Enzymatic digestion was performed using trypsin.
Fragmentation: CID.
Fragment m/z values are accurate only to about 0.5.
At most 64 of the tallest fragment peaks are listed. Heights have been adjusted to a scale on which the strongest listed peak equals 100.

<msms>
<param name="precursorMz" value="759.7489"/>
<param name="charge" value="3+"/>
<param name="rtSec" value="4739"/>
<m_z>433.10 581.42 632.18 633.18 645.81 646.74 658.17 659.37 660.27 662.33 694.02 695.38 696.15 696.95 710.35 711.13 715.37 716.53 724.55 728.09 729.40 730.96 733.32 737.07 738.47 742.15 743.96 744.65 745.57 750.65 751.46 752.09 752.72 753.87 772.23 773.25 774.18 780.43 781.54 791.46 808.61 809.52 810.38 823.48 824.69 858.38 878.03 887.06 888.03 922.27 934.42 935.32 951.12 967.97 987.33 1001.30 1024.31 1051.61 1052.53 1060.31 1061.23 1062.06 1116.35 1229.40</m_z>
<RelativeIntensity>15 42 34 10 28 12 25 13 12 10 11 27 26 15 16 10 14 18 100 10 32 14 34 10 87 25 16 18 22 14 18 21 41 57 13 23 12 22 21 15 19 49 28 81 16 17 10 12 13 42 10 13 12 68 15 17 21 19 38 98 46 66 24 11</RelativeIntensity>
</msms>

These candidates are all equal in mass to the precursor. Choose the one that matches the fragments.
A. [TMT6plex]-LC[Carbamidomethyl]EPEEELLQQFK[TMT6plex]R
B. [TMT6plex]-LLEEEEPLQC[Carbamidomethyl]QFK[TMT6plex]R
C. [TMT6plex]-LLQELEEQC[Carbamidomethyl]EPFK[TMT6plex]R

Best fit: A
Number of matched b and y ions: 14 for A, 2 for B and 3 for C.

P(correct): 99%
Identified fragments: 935.32 (y5), 581.42 (y7++), 710.35 (y9++), 823.48 (y11++), 888.03 (y12++), 967.97 (y13++), 632.18 (b3), 729.40 (b4), 858.38 (b5), 987.33 (b6), 1116.35 (b7), 1229.40 (b8), 1052.53 (b13++), 662.33 (y3-NH3), 645.81 (y8++ or y13+++), 753.87 (prec-H2O+++), 633.18 (b3 M+1)